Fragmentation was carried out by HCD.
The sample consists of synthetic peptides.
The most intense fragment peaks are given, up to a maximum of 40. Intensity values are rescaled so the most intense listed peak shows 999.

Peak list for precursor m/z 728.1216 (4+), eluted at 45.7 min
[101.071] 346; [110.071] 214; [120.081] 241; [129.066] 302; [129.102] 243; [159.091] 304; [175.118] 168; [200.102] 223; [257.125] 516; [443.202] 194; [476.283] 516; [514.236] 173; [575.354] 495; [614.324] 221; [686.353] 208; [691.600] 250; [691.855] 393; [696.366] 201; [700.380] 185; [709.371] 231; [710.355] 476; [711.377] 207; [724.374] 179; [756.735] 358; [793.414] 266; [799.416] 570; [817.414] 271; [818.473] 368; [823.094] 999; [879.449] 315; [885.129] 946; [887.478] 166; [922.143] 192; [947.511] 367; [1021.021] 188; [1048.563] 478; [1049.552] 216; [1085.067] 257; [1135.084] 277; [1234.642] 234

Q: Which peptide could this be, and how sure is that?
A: GAQWAQVQEELRAAHWTEGSVVSLTR (99%)

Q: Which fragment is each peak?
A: 823.094 y_22 3+; 885.129 y_23 3+; 799.416 y_21 3+; 257.125 b_3; 476.283 y_4; 575.354 y_5; 1048.563 y_10; 818.473 y_8; 947.511 y_9; 756.735 y_20 3+; 101.071 a_2; 159.091 imm W; 129.066 b_2; 1085.067 y_19 2+; 1234.642 y_11; 200.102 int. AQ; 110.071 imm H; 686.353 y_12 2+; 443.202 b_4; 1021.021 y_18 2+; 514.236 b_5; 175.118 y_1

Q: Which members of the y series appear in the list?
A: y1, y4, y5, y8, y9, y10, y11, y12, y18, y19, y20, y21, y22 and y23.